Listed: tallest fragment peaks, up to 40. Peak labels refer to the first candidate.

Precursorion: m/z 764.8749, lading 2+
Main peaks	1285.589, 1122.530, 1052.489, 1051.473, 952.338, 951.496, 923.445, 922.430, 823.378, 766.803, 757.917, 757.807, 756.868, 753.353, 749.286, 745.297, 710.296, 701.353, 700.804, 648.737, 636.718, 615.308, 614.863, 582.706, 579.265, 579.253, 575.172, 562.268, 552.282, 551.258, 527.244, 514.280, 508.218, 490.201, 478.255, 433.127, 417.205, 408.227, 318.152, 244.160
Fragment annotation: 244.160 = y2 +PK, 478.255 = y4 +AY, 508.218 = b6, 579.265 = b7 +A, 710.296 = b8 +M, 823.378 = b9 +I, 922.430 = b10 +V, 1051.473 = b11 +E, 1122.530 = b12 +A, 1285.589 = b13 +Y
Rank 1: AGGQGHAMIVEAYPK
Certainty: very likely
PTMs: none; Elemental formula: C67H105N19O20S; Theoretical neutral mass: 1527.7504 Da; Error: -9.9 ppm; Explained intensity: 36%; Bond coverage: 8 of 14; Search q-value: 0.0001

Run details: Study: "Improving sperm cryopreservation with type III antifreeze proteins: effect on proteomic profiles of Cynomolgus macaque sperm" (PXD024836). Sample conditions: organism: Macaca fascicularis; material: sperm. The enzyme used for digestion was trypsin. Instrument | timsTOF Pro.